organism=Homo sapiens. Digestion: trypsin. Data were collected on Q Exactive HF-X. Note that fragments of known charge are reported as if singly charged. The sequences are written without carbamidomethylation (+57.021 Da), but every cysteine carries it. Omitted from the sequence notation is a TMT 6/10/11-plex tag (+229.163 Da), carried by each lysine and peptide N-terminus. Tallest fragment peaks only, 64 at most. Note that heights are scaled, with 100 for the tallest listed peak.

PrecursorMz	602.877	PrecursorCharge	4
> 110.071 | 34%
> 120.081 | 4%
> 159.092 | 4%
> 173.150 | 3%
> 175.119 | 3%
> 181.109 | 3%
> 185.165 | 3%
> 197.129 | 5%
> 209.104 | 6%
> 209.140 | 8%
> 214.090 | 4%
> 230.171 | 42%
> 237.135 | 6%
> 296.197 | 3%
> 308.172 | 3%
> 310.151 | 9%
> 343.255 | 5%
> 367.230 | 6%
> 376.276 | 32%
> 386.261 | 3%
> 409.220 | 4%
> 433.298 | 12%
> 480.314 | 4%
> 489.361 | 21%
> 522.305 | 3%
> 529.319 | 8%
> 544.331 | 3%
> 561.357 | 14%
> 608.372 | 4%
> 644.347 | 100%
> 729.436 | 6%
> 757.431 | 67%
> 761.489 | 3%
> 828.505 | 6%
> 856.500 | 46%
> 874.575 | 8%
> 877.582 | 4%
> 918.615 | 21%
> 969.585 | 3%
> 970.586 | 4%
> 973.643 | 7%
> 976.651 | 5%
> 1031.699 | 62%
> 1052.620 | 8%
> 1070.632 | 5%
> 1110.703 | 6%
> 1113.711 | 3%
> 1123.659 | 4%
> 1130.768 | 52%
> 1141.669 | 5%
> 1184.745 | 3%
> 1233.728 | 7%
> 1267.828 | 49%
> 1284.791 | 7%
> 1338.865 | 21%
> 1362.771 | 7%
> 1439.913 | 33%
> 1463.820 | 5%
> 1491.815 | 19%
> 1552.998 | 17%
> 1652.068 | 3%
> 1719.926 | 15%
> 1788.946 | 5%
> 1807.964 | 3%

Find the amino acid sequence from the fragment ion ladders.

The precursor appears at m/z 602.877 with charge 4+; its neutral mass is 2407.479 Da.

From a start of water plus a proton (19.018), the y ions read from the C-terminal end:
y1 376.276: +357.258 = K(+229.16)
y2 433.298: +57.022 = G
y3 561.357: +128.059 = Q
y4 918.615: +357.258 = K(+229.16)
y5 1031.699: +113.084 = L/I
y6 1130.768: +99.069 = V
y7 1267.828: +137.060 = H
y8 1338.865: +71.037 = A
y9 1439.913: +101.048 = T
y10 1552.998: +113.085 = L/I
y11 1652.068: +99.070 = V
Subtract the last y ion from the whole peptide (MH+): 756.42 = an open gap

b ladder from the N-terminus, baseline proton = 1.007:
b1 343.255: +342.248 = L/I with the terminal +229.16
b? 529.319: +186.064 = possibly W, or A + D, or E + G
b? 644.347: +115.028 = D
b? 757.431: +113.084 = L/I
b? 856.500: +99.069 = V
b? 969.585: +113.085 = L/I
b? 1070.632: +101.047 = T
b? 1141.669: +71.037 = A

Partial sequence: L[gap 186.064]DLVLTAHVLKQGK. Any L could be I.

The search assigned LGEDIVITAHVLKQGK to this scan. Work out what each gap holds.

GE weighs 186.064, for the gap of 186.064.
Total: 2407.477 Da calculated, 2407.479 Da from the precursor.

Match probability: 99%
Peak identities:
* 376.276 = y1
* 433.298 = y2
* 561.357 = y3
* 918.615 = y4
* 1031.699 = y5
* 1130.768 = y6
* 1267.828 = y7
* 1338.865 = y8
* 1439.913 = y9
* 1552.998 = y10
* 1652.068 = y11
* 343.255 = b1
* 529.319 = b3
* 644.347 = b4
* 757.431 = b5
* 856.500 = b6
* 969.585 = b7
* 1070.632 = b8
* 1141.669 = b9
* 544.331 = y3-NH3
* 1052.620 = b8-H2O
* 1123.659 = b9-H2O
* 729.436 = a5
* 828.505 = a6
* 181.109 = internal AH-CO
* 209.104 = internal AH
* 209.140 = internal HV-CO
* 237.135 = internal HV
* 308.172 = internal AHV
* 310.151 = internal TAH
* 409.220 = internal TAHV
* 110.071 = imm(H)
* 230.171 = tag ion